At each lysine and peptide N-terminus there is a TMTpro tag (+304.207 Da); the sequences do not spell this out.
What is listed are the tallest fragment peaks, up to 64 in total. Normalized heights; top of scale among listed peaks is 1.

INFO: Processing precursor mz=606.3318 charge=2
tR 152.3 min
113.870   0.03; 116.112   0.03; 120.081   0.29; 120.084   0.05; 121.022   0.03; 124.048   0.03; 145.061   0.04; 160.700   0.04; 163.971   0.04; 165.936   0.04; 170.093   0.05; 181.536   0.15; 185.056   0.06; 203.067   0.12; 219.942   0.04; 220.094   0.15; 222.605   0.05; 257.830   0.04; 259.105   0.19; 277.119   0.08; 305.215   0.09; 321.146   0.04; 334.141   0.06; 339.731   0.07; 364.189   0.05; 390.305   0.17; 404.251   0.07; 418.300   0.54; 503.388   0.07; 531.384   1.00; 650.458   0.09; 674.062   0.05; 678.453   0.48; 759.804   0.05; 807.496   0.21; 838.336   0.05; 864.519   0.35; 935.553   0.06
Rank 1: LLFEGAGSN, 99%
Chemical formula: C48[13C]7H87N11[15N]2O17 | Theoretical neutral mass: 1210.6518 Da | Intensity explained: 79% | Bond coverage: 7 of 8 | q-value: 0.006 | Source protein: V-type proton ATPase subunit d 1 (Atp6v0d1, P51863) | Position in protein: 276-284 | Species: Mus musculus | Cleavage: one end was not made by the enzyme
Identified fragments: 120.081: imm. F; 145.061: internal GS; 203.067: y2-NH3; 220.094: y2; 259.105: y3-H2O; 277.119: y3; 305.215: tag ion; 334.141: internal FEG; 390.305: a1; 418.300: b1; 503.388: a2; 531.384: b2; 650.458: a3; 678.453: b3; 807.496: b4; 864.519: b5; 935.553: b6

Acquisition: Sample source (organism): Mus musculus. Sample details: strain: Ts65Dn x B6C3F1 offspring; material: cerebral cortex synaptic fraction; extract: Triton-insoluble synaptic fraction. Proteins were digested with trypsin. MS instrument: Orbitrap Fusion.